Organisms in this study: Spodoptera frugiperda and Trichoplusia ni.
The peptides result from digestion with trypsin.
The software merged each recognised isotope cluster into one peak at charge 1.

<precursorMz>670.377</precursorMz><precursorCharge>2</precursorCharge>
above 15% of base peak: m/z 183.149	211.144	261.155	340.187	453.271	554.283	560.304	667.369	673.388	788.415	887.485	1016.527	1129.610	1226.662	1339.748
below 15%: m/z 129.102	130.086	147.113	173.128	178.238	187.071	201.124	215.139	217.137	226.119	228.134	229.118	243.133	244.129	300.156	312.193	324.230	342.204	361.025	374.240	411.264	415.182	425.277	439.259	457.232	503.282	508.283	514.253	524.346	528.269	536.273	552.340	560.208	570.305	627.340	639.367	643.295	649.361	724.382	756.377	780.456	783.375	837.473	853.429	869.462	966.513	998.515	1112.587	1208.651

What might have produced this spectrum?
LPLEVDIGEINK
Conf.: almost certain
Not ruled out: nothing close

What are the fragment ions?
- 129.102: y1-H2O
- 130.086: y1-NH3
- 147.113: y1
- 183.149: a2
- 187.071: internal GE
- 201.124: internal EV-CO
- 211.144: b2
- 215.139: internal LE-CO
- 228.134: internal IN
- 229.118: internal EV
- 243.133: internal LE
- 244.129: y2-NH3
- 261.155: y2
- 300.156: internal IGE
- 324.230: b3
- 340.187: internal PLE
- 342.204: internal LEV
- 374.240: y3
- 415.182: internal DIGE
- 425.277: a4
- 453.271: b4
- 457.232: internal LEVD
- 503.282: y4
- 524.346: a5
- 552.340: b5
- 554.283: internal PLEVD
- 560.304: y5
- 639.367: a6
- 649.361: b6-H2O
- 667.369: b6
- 673.388: y6
- 780.456: b7
- 788.415: y7
- 837.473: b8
- 887.485: y8
- 966.513: b9
- 998.515: y9-H2O
- 1016.527: y9
- 1112.587: y10-NH3
- 1129.610: y10
- 1208.651: y11-H2O
- 1226.662: y11
- 1339.748: prec